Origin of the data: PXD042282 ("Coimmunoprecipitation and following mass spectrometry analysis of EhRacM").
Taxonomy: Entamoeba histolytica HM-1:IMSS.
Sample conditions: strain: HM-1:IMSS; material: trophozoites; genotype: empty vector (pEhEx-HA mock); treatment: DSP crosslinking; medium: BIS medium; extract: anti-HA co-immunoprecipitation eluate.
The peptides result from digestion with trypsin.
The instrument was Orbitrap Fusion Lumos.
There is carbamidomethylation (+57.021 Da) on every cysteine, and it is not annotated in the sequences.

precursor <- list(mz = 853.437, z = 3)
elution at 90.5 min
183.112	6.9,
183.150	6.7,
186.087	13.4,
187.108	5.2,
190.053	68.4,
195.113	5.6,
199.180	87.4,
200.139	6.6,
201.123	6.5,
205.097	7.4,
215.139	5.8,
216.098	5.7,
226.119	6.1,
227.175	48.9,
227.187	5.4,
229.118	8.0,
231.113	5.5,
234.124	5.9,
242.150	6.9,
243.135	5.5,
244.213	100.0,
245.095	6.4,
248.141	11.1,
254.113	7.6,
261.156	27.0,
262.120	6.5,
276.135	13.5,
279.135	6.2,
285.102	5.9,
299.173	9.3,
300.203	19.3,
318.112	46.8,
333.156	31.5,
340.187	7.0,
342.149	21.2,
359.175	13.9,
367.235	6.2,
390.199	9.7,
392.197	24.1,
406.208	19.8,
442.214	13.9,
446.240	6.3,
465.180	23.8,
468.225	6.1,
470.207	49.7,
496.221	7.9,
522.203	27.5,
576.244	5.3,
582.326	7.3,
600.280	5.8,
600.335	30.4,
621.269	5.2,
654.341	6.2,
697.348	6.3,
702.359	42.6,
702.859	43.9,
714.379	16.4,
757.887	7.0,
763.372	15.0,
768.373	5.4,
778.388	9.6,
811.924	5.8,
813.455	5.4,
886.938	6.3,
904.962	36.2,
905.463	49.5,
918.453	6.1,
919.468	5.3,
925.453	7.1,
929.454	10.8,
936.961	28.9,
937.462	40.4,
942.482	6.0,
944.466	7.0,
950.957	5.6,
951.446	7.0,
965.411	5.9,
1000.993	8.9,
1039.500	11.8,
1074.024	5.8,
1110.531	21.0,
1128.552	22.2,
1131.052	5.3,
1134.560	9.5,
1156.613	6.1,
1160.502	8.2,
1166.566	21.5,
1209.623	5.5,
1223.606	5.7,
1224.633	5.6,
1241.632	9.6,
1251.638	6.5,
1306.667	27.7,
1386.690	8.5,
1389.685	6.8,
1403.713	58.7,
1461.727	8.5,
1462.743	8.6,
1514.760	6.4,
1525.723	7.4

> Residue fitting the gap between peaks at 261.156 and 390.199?
The step is 129.043; glutamate (E) has residue mass 129.043 and matches it.

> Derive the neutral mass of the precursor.
2557.289 Da. Working: subtract the proton mass 1.00728 from the m/z, then multiply by 3.

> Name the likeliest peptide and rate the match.
ILANFVEFVHM[Oxidation]LGEEVNPLENK (near certain, 99%)

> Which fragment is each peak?
261.16 = y2, 390.20 = y3, 600.34 = y5, 714.38 = y6, 813.46 = y7, 942.48 = y8, 1128.55 = y10, 1241.63 = y11, 1525.72 = y13, 763.37 = y13^2, 950.96 = y16^2, 1074.02 = y18^2, 1131.05 = y19^2, 1166.57 = y20^2, 227.18 = b2, 243.14 = y4-18^2, 582.33 = y5-18, 697.35 = y6-17, 925.45 = y8-17, 1110.53 = y10-18, 1461.73 = y13-64, 199.18 = a2, 299.17 = internal-LAN, 333.16 = internal-ANF, 340.19 = internal-PLE, 446.24 = internal-LANF

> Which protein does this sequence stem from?
RGS domain-containing protein (EHI_160870, C4M2Q5), residues 639 to 660.

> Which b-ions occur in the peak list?
b2.

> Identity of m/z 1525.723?
m/z 1525.723 = y13; the last 13 residues (HMLGEEVNPLENK), charge 1+.

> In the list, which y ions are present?
y2, y3, y5, y6, y7, y8, y10, y11, y13, y16, y18, y19 and y20.